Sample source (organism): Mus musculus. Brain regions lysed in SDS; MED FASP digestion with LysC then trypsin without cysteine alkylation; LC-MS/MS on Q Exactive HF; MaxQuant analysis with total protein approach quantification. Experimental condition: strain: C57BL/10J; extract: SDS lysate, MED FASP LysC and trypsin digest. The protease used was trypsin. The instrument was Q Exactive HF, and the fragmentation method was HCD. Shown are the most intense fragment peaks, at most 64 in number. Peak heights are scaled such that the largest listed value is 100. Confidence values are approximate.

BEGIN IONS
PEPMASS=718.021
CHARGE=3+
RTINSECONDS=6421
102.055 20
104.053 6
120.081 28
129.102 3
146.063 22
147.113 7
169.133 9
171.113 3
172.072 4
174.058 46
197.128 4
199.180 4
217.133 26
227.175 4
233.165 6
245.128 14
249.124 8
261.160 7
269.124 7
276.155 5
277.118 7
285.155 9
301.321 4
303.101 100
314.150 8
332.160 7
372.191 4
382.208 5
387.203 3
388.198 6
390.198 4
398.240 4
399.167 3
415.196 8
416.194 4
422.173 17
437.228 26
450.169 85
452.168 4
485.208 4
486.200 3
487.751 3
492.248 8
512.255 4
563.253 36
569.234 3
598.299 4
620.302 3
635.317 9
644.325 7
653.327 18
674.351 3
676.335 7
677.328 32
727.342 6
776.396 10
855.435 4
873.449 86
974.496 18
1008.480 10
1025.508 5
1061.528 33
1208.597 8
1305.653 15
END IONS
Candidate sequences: {"[Acetyl]-MEFLLGNPFSTPVGQCLEK": 0.99}
Modified residues: acetylation on the N-terminus
Formula: C97H150N22O29S2
Share of listed intensity explained: 91%
Bonds covered: 16 of 18
Source protein: TOM1-like protein 2 (Tom1l2, Q5SRX1)
Species: Mus musculus
Neutral mass: 2151.041 Da
Residues whose order the peaks leave open: G6-N7, C16-L17
Peak identities:
mz,ion
102.055,E immonium
104.053,M immonium
120.081,F immonium
129.102,y_1-18
146.063,a_1
147.113,y_1
169.133,int. PV-28
171.113,int. LG
172.072,int. GN
174.058,b_1
197.128,int. PV
199.180,int. LL-28
217.133,int. PF-28
227.175,int. LL
233.165,int. FL-28
245.128,int. PF
249.124,int. EF-28
261.160,int. FL
269.124,int. GNP
276.155,y_2
277.118,int. EF
285.155,int. LGN
303.101,b_2
314.150,int. PFS-18
332.160,int. PFS
382.208,int. LGNP
398.240,int. LLGN
416.194,int. GNPF
422.173,a_3
437.228,y_8^2
450.169,b_3
487.751,y_9^2
492.248,y_4
563.253,b_4
598.299,int. PVGQCL
620.302,y_5
644.325,y_12-18^2
653.327,y_12^2
676.335,b_5
677.328,y_6
776.396,y_7
855.435,y_8-18
873.449,y_8
974.496,y_9
1061.528,y_10
1208.597,y_11
1305.653,y_12